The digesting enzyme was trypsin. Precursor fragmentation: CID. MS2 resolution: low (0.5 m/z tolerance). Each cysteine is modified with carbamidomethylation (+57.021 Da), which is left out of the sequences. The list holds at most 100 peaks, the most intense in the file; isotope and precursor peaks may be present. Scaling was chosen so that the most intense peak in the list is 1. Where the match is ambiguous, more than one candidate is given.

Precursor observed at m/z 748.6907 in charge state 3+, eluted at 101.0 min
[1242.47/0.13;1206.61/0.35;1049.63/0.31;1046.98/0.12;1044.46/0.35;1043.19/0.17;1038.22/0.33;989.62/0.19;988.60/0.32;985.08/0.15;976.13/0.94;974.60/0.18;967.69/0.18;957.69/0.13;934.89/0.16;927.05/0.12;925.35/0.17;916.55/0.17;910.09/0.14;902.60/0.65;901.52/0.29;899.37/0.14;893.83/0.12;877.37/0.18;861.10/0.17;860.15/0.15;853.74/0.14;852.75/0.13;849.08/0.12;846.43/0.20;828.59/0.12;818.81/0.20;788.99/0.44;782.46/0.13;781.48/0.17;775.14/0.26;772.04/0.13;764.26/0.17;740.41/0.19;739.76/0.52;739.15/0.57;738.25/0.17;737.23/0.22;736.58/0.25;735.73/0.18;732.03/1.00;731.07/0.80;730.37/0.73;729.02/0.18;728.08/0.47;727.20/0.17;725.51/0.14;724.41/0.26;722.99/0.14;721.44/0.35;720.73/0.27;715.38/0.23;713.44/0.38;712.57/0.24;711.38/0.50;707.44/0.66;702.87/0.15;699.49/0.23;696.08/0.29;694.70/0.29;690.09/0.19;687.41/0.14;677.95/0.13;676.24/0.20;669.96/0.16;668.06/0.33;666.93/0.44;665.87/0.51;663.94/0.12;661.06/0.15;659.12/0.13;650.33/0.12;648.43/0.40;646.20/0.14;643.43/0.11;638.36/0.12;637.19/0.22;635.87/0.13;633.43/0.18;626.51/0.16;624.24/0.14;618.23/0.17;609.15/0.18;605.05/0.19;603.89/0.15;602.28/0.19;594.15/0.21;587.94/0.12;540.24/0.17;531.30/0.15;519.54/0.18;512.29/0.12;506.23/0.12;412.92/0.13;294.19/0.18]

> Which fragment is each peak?
294.19 = y2, 540.24 = y4, 781.48 = y6, 1043.19 = y8, 1206.61 = y9, 603.89 = y9++, 609.15 = b6, 696.08 = b7, 1038.22 = b10, 519.54 = b10++, 732.03 = b13++, 788.99 = b14++, 852.75 = b15++, 902.60 = b16++, 976.13 = b17++, 1049.63 = b18++

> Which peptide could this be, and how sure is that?
HDEAGVSNDLYDFLQVFFK [99%]

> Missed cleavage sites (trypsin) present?
No missed cleavages.

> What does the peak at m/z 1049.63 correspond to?
At m/z 1049.63: b18++, corresponding to the first 18 residues (HDEAGVSNDLYDFLQVFF), charge 2+.

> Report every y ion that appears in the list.
y2, y4, y6, y8 and y9.

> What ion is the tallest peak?
m/z 732.03 is assigned as b13++, that is, the first 13 residues (HDEAGVSNDLYDF), charge 2+.